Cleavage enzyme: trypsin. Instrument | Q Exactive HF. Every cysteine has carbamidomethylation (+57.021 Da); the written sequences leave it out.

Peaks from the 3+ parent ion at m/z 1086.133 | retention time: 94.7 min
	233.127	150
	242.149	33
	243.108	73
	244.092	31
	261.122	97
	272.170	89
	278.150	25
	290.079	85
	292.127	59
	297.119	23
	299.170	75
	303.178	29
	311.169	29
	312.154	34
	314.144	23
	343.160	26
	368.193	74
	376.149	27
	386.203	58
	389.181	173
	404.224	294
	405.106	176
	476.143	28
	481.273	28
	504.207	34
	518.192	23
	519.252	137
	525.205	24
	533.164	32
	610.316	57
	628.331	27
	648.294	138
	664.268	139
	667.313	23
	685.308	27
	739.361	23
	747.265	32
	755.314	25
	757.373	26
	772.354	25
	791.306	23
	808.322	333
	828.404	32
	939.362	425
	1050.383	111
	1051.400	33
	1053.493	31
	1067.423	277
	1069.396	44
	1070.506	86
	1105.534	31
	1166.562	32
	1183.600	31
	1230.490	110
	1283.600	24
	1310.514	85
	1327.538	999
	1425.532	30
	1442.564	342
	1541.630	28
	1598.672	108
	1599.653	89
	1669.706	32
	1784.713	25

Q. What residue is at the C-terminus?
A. R (arginine).

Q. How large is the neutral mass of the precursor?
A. 3255.377 Da, from (m/z − 1.00728) × 3.

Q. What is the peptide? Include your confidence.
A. GIKSLEEANQICEDAGVDPYQMCEDTQR, high

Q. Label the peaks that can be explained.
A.
ion	m/z
y2	303.178
y3	404.224
y4	519.252
y5	648.294
y6	808.322
y7	939.362
y8	1067.423
y9	1230.490
y10	1327.538
y10++	664.268
y11	1442.564
y12	1541.630
y13	1598.672
y14	1669.706
y15	1784.713
y6-NH3	791.306
y8-NH3	1050.383
y8-H2O++	525.205
y10-NH3	1310.514
y11-NH3	1425.532
int(PY-CO)	233.127
int(QI)	242.149
int(NQ)	243.108
int(DAG)	244.092
int(PY)	261.122
int(CE)	290.079
int(YQ)	292.127
int(VDP)	312.154
int(ANQ)	314.144
int(DAGV)	343.160
int(DPY)	376.149
int(PYQ)	389.181
int(CED)	405.106
int(CEDA)	476.143
int(DPYQ)	504.207
int(ICED)	518.192

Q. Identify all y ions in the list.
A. y2, y3, y4, y5, y6, y7, y8, y9, y10, y11, y12, y13, y14 and y15.

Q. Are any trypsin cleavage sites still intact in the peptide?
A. Total missed: 1 (after K3).

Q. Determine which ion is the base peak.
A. The m/z 1327.538 peak is y10, meaning the last 10 residues (PYQMCEDTQR), charge 1+.

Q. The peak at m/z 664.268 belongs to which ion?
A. Ion y10++ is the peak at m/z 664.268: the last 10 residues (PYQMCEDTQR), charge 2+.